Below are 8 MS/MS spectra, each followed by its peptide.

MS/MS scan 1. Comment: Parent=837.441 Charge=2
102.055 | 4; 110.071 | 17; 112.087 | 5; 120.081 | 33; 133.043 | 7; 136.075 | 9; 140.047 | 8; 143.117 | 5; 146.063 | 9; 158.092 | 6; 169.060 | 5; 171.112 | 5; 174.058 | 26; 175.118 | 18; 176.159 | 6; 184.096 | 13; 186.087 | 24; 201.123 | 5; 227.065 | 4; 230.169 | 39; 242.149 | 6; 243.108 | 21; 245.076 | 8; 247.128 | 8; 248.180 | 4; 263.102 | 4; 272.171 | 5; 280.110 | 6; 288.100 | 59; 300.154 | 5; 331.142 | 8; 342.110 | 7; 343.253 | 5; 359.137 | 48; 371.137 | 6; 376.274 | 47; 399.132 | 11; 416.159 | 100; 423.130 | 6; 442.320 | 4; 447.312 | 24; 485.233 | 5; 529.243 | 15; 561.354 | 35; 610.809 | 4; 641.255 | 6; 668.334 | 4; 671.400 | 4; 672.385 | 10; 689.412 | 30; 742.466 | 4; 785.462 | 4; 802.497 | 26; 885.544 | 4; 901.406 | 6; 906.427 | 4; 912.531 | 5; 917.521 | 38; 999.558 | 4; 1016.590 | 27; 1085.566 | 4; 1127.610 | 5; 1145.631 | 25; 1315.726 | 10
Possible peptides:
#1 [Acetyl]-MNAGLEVDIQNAK[TMT6plex] (99%)
PTMs: acetylation on the N-terminus and a TMT 6/10/11-plex tag on K13
Calculated monoisotopic mass: 1672.8657 Da
Explained intensity: 75%
Protein match: Uncharacterized protein (NEMVEDRAFT_v1g239375, A7RMI3)
Protein's organism: Nematostella vectensis
Explained peaks:
y1: 376.274
y2: 447.312
y3: 561.354
y4: 689.412
y5: 802.497
y6: 917.521
y7: 1016.590
y8: 1145.631
y10: 1315.726
b1: 174.058
b2: 288.100
b3: 359.137
b4: 416.159
b5: 529.243
y4-H2O: 671.400
y4-NH3: 672.385
y5-NH3: 785.462
y7-NH3: 999.558
b3-NH3: 342.110
b4-NH3: 399.132
b6-NH3: 641.255
a1: 146.063
a3: 331.142
int GL-CO: 143.117
int NA-CO: 158.092
int GL: 171.112
int NA: 186.087
int IQ: 242.149
int QN: 243.108
int GLE: 300.154
E immonium: 102.055
cleaved tag: 230.169

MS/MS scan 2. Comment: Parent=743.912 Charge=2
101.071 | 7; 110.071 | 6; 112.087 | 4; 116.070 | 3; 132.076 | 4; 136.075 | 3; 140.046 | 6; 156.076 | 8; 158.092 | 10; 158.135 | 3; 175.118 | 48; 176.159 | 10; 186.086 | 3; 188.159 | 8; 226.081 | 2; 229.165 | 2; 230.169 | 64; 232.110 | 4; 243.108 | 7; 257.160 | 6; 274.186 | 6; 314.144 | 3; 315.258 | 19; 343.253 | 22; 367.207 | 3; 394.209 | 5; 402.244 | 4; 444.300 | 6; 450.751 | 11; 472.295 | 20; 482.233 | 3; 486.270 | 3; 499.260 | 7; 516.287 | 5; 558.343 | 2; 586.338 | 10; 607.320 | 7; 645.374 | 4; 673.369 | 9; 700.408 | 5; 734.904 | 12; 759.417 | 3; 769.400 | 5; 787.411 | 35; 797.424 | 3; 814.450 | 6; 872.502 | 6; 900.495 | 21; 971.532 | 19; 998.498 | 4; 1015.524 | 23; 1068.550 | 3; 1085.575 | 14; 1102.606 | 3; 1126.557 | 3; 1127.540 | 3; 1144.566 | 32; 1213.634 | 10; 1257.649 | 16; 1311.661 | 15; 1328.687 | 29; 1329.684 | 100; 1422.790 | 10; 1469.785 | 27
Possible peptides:
#1 [TMT6plex]-LENSNLANQVR (99%)
PTMs: a TMT 6/10/11-plex tag on the N-terminus
Calculated monoisotopic mass: 1485.8102 Da
Explained intensity: 62%
Explained peaks:
y1: 175.118
y2: 274.186
y3: 402.244
y4: 516.287
y6: 700.408
y7: 814.450
y9: 1015.524
y10: 1144.566
b1: 343.253
b2: 472.295
b3: 586.338
b4: 673.369
b5: 787.411
b6: 900.495
b7: 971.532
b8: 1085.575
b9: 1213.634
y1-NH3: 158.092
y2-NH3: 257.160
y4-NH3: 499.260
y7-NH3: 797.424
y9-NH3: 998.498
y10-H2O: 1126.557
y10-NH3: 1127.540
b5-H2O: 769.400
b8-NH3: 1068.550
a1: 315.258
a2: 444.300
a3: 558.343
a4: 645.374
a5: 759.417
a6: 872.502
precursor-H2O 2+: 734.904
int AN: 186.086
int NQ: 243.108
int ANQ: 314.144
Q immonium: 101.071
R-NH3 immonium: 112.087
cleaved tag: 230.169

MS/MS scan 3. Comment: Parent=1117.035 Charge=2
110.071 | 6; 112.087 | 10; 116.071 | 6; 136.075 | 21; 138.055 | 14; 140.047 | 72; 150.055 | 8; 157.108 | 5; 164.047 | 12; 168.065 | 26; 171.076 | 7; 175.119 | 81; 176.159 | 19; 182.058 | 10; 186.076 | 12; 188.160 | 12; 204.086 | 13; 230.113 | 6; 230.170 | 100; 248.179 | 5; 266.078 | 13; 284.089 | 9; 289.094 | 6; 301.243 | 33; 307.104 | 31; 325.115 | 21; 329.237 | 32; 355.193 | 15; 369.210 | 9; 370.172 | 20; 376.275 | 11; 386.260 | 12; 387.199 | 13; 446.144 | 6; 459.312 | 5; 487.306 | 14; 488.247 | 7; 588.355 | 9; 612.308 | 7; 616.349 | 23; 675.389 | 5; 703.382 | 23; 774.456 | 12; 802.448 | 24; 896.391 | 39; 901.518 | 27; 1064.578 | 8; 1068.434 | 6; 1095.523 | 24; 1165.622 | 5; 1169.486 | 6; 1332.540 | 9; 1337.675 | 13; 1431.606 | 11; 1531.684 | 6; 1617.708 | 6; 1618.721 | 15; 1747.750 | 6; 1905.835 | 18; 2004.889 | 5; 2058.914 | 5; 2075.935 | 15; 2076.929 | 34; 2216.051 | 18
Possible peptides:
#1 [TMT6plex]-VGTESVVYTGDYNMTPDR (99%)
PTMs: a TMT 6/10/11-plex tag on the N-terminus
Calculated monoisotopic mass: 2232.0572 Da
Explained intensity: 54%
Protein match: Integrator complex subunit 11 (NEMVEDRAFT_v1g179209, A7RL47)
Protein's organism: Nematostella vectensis
Explained peaks:
y1: 175.119
y3: 387.199
y4: 488.247
y7: 896.391
y9: 1068.434
y10: 1169.486
y11: 1332.540
y12: 1431.606
y14: 1617.708
b1: 329.237
b2: 386.260
b3: 487.306
b4: 616.349
b5: 703.382
b6: 802.448
b7: 901.518
b8: 1064.578
b9: 1165.622
b11: 1337.675
y1-H2O: 157.108
y3-NH3: 370.172
a1: 301.243
a3: 459.312
a4: 588.355
a5: 675.389
a6: 774.456
R-NH3 immonium: 112.087
Y immonium: 136.075
cleaved tag: 230.170

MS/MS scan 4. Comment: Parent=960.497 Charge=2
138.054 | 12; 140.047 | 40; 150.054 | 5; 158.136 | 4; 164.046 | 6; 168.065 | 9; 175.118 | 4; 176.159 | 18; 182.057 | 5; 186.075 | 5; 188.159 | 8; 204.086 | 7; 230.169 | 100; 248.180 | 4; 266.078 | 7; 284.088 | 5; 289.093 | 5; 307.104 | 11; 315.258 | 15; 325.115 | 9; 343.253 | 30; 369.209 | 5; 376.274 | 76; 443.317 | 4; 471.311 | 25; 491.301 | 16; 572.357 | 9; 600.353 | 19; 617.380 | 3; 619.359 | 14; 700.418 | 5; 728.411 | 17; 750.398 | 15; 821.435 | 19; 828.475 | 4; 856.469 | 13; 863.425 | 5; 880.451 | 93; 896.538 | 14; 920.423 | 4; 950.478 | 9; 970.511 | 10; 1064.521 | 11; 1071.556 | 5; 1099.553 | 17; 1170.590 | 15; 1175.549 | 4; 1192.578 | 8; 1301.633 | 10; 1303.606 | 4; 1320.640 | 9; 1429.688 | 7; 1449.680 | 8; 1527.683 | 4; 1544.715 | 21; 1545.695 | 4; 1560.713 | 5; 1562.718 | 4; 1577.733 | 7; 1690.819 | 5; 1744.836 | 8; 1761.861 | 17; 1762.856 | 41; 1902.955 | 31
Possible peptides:
#1 [TMT6plex]-LQEQQNEAMQDK[TMT6plex] (99%)
PTMs: a TMT 6/10/11-plex tag on the N-terminus and a TMT 6/10/11-plex tag on K12
Calculated monoisotopic mass: 1918.9824 Da
Explained intensity: 57%
Protein match: Uncharacterized protein (NEMVEDRAFT_v1g238986, A7RKU1)
Protein's organism: Nematostella vectensis
Explained peaks:
y1: 376.274
y2: 491.301
y3: 619.359
y4: 750.398
y5: 821.435
y6: 950.478
y7: 1064.521
y8: 1192.578
y9: 1320.640
y10: 1449.680
y11: 1577.733
b1: 343.253
b2: 471.311
b3: 600.353
b4: 728.411
b5: 856.469
b6: 970.511
b7: 1099.553
b8: 1170.590
b9: 1301.633
b10: 1429.688
b11: 1544.715
y8-NH3: 1175.549
y9-NH3: 1303.606
y11-NH3: 1560.713
b11-NH3: 1527.683
a1: 315.258
a2: 443.317
a3: 572.357
a4: 700.418
a5: 828.475
a7: 1071.556
cleaved tag: 230.169

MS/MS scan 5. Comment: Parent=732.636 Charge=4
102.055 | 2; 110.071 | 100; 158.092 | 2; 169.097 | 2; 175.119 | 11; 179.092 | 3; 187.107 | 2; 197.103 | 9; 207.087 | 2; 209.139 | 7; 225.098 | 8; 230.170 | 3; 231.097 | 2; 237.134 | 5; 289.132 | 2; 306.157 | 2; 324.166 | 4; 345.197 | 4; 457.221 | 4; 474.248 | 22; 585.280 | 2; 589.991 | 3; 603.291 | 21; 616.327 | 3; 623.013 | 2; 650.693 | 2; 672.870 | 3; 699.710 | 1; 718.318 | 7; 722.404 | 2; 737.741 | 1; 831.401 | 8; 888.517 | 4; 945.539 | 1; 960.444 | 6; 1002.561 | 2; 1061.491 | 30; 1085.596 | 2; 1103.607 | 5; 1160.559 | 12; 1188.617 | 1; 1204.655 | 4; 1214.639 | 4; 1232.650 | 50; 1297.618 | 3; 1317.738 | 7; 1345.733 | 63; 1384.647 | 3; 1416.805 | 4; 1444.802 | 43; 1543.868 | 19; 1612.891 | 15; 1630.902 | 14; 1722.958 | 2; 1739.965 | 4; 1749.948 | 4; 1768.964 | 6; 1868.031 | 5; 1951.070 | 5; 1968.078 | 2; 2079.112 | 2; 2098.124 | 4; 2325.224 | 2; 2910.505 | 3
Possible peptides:
#1 [TMT6plex]-DK[TMT6plex]GEGGTELVVSHVTELDEPAMR (99%)
PTMs: a TMT 6/10/11-plex tag on the N-terminus and a TMT 6/10/11-plex tag on K2
Calculated monoisotopic mass: 2926.5112 Da
Explained intensity: 92%
Protein match: Elongator complex protein 1 (NEMVEDRAFT_v1g189570, A7SGD5)
Protein's organism: Nematostella vectensis
Explained peaks:
y1: 175.119
y2: 306.157
y4: 474.248
y5: 603.291
y6: 718.318
y7: 831.401
y8: 960.444
y9: 1061.491
y10: 1160.559
y11: 1297.618
y12: 1384.647
b1: 345.197
b4: 888.517
b5: 945.539
b6: 1002.561
b7: 1103.607
b8: 1232.650
b9: 1345.733
b10: 1444.802
b11: 1543.868
b12: 1630.902
b13 3+: 589.991
b14 3+: 623.013
b15: 1968.078
b16 3+: 699.710
b18: 2325.224
y1-NH3: 158.092
y2-NH3: 289.132
y4-NH3: 457.221
y5-H2O: 585.280
b7-H2O: 1085.596
b8-H2O: 1214.639
b12-H2O: 1612.891
b13-H2O: 1749.948
b16-H2O: 2079.112
a8: 1204.655
a9: 1317.738
a10: 1416.805
int PA: 169.097
int VS: 187.107
int SH-CO: 197.103
int SH-H2O: 207.087
int HV-CO: 209.139
int SH: 225.098
int TE: 231.097
int HV: 237.134
int VSH: 324.166
E immonium: 102.055
H immonium: 110.071
cleaved tag: 230.170

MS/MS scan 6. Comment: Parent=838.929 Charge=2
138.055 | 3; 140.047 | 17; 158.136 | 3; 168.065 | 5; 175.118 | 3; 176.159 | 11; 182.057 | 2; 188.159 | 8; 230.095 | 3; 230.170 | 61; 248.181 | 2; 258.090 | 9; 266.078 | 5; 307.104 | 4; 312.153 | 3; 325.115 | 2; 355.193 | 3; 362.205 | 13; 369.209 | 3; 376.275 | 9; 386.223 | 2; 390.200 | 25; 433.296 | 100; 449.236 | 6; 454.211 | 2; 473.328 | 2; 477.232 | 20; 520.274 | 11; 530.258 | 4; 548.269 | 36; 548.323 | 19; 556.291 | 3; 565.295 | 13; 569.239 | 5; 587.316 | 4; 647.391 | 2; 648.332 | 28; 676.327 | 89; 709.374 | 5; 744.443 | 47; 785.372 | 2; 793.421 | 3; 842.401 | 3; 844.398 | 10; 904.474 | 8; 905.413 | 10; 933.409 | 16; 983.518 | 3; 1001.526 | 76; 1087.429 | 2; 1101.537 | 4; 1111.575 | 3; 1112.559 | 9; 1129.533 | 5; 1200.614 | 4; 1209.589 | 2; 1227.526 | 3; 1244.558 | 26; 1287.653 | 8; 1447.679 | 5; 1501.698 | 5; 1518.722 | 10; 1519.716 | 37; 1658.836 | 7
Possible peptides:
#1 [TMT6plex]-C[Carbamidomethyl]SAQPC[Carbamidomethyl]PVDGK[TMT6plex] (99%)
PTMs: a TMT 6/10/11-plex tag on the N-terminus, carbamidomethylation on C1, carbamidomethylation on C6 and a TMT 6/10/11-plex tag on K11
Calculated monoisotopic mass: 1675.8428 Da
Explained intensity: 80%
Protein match: Ig-like domain-containing protein (NEMVEDRAFT_v1g12396, A7SSL1)
Protein's organism: Nematostella vectensis
Explained peaks:
y1: 376.275
y2: 433.296
y3: 548.323
y4: 647.391
y5: 744.443
y6: 904.474
y7: 1001.526
y8 2+: 565.295
y9: 1200.614
y10: 1287.653
b1: 390.200
b2: 477.232
b3: 548.269
b4: 676.327
b6: 933.409
b8: 1129.533
b9: 1244.558
y7-H2O: 983.518
y8-H2O: 1111.575
y8-NH3: 1112.559
y8-H2O 2+: 556.291
b3-H2O: 530.258
b9-NH3: 1227.526
a1: 362.205
a2: 449.236
a3: 520.274
a4: 648.332
a6: 905.413
a8: 1101.537
int PC[Carbamidomethyl]-CO: 230.095
int PC[Carbamidomethyl]: 258.090
int PVD: 312.153
int PC[Carbamidomethyl]PV: 454.211
int PC[Carbamidomethyl]PVD: 569.239
cleaved tag: 230.170

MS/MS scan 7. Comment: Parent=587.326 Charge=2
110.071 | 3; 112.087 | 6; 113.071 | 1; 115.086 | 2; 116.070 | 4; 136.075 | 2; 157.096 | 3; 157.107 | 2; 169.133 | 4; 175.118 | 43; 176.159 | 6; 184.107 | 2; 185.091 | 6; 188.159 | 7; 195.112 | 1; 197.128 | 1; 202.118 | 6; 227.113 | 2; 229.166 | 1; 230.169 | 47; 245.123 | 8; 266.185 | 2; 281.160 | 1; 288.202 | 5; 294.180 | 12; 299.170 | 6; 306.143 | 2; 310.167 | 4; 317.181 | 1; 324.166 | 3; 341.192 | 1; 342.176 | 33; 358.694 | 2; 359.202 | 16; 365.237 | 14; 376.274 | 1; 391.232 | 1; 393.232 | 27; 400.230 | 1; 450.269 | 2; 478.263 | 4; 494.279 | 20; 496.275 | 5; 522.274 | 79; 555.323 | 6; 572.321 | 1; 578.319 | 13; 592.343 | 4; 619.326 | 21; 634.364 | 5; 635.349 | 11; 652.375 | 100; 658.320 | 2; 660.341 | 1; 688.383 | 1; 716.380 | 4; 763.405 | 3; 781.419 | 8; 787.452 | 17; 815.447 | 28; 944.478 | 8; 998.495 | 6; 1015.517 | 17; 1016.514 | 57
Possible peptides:
#1 [TMT6plex]-YEPPVPSR (99%)
PTMs: a TMT 6/10/11-plex tag on the N-terminus
Calculated monoisotopic mass: 1172.6393 Da
Explained intensity: 77%
Protein match: 26S proteasome regulatory subunit 4 (NEMVEDRAFT_v1g176351, A7T284)
Protein's organism: Nematostella vectensis
Explained peaks:
y1: 175.118
y3: 359.202
y5: 555.323
y6: 652.375
y7: 781.419
b1: 393.232
b2: 522.274
b3: 619.326
b4: 716.380
b5: 815.447
y1-H2O: 157.107
y2-NH3: 245.123
y3-H2O: 341.192
y3-NH3: 342.176
y6-H2O: 634.364
y6-NH3: 635.349
y7-H2O: 763.405
a1: 365.237
a2: 494.279
a4: 688.383
a5: 787.452
precursor-H2O 2+: 578.319
int PS-CO: 157.096
int PV-CO: 169.133
int PS: 185.091
int PP: 195.112
int PV: 197.128
int PPV: 294.180
int PPVP: 391.232
int PPVPS: 478.263
R-NH3 immonium: 112.087
Y immonium: 136.075
cleaved tag: 230.169

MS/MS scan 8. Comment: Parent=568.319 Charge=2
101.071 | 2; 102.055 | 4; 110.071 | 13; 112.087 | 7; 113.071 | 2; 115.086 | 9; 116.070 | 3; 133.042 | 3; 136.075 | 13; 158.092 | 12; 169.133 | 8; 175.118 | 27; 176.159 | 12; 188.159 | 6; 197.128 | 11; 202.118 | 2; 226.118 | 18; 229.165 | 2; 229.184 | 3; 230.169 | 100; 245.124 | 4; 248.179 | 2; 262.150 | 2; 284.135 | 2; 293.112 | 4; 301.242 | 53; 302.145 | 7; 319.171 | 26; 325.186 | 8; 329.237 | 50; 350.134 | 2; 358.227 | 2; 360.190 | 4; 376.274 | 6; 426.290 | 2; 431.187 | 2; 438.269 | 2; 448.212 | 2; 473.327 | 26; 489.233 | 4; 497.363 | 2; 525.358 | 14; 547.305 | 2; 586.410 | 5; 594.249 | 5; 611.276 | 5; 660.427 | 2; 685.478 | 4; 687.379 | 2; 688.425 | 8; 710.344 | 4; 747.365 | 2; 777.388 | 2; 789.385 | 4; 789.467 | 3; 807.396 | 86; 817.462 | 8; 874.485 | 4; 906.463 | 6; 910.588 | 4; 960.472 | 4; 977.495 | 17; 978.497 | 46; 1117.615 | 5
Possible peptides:
#1 [TMT6plex]-VPVYEGSR (99%)
PTMs: a TMT 6/10/11-plex tag on the N-terminus
Calculated monoisotopic mass: 1134.6236 Da
Explained intensity: 69%
Protein match: CNNM transmembrane domain-containing protein (NEMVEDRAFT_v1g219848, A7SZ75)
Protein's organism: Nematostella vectensis
Explained peaks:
y1: 175.118
y2: 262.150
y3: 319.171
y4: 448.212
y5: 611.276
y6: 710.344
y7: 807.396
b1: 329.237
b2: 426.290
b3: 525.358
b4: 688.425
b5: 817.462
b6: 874.485
y1-NH3: 158.092
y2-NH3: 245.124
y3-NH3: 302.145
y4-NH3: 431.187
y5-NH3: 594.249
y7-H2O: 789.385
a1: 301.242
a3: 497.363
a4: 660.427
a5: 789.467
int PV-CO: 169.133
int PV: 197.128
int YE: 293.112
int YEG: 350.134
int PVY: 360.190
int PVYE: 489.233
E immonium: 102.055
R-NH3 immonium: 112.087
Y immonium: 136.075
cleaved tag: 230.169

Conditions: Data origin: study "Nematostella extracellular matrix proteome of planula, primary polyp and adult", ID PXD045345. Sample source (organism): Nematostella vectensis. The proteins underwent trypsin digestion. The mass spectrometer used for acquisition was Q Exactive.